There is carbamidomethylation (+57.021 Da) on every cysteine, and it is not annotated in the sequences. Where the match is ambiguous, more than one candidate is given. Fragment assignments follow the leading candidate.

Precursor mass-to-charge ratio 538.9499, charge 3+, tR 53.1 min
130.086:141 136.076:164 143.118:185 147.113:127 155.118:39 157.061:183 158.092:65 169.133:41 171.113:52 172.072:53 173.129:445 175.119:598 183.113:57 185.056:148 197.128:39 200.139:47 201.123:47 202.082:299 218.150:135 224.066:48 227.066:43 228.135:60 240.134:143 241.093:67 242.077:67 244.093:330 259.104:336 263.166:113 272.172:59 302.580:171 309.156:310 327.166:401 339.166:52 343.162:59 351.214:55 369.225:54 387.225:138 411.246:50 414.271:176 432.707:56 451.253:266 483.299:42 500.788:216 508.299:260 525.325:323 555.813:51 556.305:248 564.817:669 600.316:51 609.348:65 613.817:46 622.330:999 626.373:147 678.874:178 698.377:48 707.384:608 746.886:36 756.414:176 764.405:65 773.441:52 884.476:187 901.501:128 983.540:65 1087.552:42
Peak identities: 175.12 y1 +R, 525.33 y4 +PPR, 263.17 y4(2+), 626.37 y5 +T, 773.44 y6 +F, 387.23 y6(2+), 901.50 y7 +Q, 451.25 y7(2+), 500.79 y8(2+) +V, 564.82 y9(2+) +Q, 622.33 y10(2+) +D, 678.87 y11(2+) +I, 707.38 y12(2+) +G, 764.41 y13(2+) +N, 202.08 b2 +SN, 259.10 b3 +G, 158.09 y1-NH3, 411.25 y3-NH3, 508.30 y4-NH3, 609.35 y5-NH3, 756.41 y6-NH3, 884.48 y7-NH3, 983.54 y8-NH3, 555.81 y9-H2O(2+), 556.31 y9-NH3(2+), 613.82 y10-NH3(2+), 698.38 y12-H2O(2+), 185.06 b2-NH3, 241.09 b3-H2O, 242.08 b3-NH3, 143.12 internal-GI-CO, 171.11 internal-GI, 172.07 internal-NG, 200.14 internal-QV-CO, 228.14 internal-QV, 244.09 internal-DQ, 343.16 internal-DQV, 351.21 internal-PPR
Suggested sequence: SNGIDQVQFTPPRR
P(correct): 0.99
Molecular formula: C69H111N23O22
Calculated mass: 1613.8274 Da
Matched intensity: 71%
Neutral mass: 1613.828 Da

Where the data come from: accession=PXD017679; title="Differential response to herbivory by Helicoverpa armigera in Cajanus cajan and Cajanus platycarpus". The sample analysed here came from Cajanus cajan. Sample details: material: leaf. Digestion: trypsin. Acquired on Q Exactive HF.